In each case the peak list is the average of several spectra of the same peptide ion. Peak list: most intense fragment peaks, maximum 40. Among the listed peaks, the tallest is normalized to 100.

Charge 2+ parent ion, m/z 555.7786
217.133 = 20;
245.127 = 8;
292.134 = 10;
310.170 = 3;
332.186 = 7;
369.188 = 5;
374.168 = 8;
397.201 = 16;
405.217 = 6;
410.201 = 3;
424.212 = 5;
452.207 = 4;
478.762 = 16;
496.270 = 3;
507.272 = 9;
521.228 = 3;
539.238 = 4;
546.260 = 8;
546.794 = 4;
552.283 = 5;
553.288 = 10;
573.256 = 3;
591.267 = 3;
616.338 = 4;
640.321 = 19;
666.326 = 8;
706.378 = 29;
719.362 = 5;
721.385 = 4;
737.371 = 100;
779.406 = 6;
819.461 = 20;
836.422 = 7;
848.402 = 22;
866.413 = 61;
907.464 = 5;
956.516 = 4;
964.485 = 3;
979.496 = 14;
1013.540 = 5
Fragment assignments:
y2 +YK 310.170
y3 +S 397.201
y4 +V 496.270
y5 +G 553.288
y6 +S 640.321
y7 +P 737.371
y7++ 369.188
y8 +E 866.413
y9 +I 979.496
b2 +MI 245.127
b3 +E 374.168
y7-H2O 719.362
y8-H2O 848.402
a2 217.133
int(PSGVSY) 591.267
Candidate sequences:
1) MIEPSGVSYK	0.99
Mods: none | Elemental formula: C49H79N11O16S | Calculated monoisotopic mass: 1109.5427 Da | Stretches of unproven order: Y9-K10

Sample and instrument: The biological source of the sample is Zea mays. Frag. method: CID.